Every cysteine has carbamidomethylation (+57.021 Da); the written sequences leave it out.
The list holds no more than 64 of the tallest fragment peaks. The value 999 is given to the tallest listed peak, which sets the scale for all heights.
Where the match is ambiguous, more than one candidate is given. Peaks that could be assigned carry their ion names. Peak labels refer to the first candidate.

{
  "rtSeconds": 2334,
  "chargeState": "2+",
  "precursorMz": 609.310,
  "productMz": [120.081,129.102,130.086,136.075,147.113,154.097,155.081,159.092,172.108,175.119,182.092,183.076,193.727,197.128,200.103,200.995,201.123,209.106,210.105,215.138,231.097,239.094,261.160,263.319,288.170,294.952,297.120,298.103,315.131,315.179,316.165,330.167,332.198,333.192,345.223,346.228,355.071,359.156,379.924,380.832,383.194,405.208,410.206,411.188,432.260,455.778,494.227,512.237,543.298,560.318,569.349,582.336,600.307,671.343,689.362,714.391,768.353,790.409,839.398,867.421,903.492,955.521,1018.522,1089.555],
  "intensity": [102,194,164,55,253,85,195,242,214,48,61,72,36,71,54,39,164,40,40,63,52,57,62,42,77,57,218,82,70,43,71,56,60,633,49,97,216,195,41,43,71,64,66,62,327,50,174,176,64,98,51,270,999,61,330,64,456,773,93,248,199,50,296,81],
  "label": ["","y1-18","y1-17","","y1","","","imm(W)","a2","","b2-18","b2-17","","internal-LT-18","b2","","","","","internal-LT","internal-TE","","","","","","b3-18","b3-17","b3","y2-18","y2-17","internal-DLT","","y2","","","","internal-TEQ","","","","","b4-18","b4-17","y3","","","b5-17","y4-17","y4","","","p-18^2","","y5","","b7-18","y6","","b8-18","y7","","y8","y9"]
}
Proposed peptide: QADLTEQVWK
Estimated confidence: secure
Formula: C54H84N14O18
Explained intensity: 73%
Protein match: Scavenger receptor class A member 5 (SCARA5, Q6ZMJ2)
Residues: 118-127
Protein's organism: Homo sapiens
Order not shown by the fragments: none

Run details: In terms of species, the sample is from Homo sapiens. The experiment used HCD for fragmentation.